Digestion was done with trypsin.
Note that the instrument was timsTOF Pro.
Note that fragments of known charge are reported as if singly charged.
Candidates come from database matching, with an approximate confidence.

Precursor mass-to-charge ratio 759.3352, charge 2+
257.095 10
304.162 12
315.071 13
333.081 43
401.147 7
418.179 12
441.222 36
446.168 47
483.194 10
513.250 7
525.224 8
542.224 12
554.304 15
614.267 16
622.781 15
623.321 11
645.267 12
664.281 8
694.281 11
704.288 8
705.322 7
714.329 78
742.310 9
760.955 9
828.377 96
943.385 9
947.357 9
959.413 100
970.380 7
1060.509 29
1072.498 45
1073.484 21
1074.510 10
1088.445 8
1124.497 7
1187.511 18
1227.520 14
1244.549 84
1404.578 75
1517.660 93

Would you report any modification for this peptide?
Yes, this peptide carries carbamidomethylation on C2 and carbamidomethylation on C8.

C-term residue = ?
Arginine [R].

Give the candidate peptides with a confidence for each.
  LC[+57.0215]GDLMNC[+57.0215]LHER (confident)

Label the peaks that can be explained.
304.162 (y2), 441.222 (y3), 446.168 (b4), 525.224 (int. NC[+57.0215]LH), 554.304 (y4), 614.267 (y10-17(2+)), 622.781 (y10(2+)), 694.281 (y11-17(2+)), 714.329 (y5), 828.377 (y6), 959.413 (y7), 1072.498 (y8), 1187.511 (y9), 1227.520 (y10-17), 1244.549 (y10), 1404.578 (y11), 1517.660 (parent)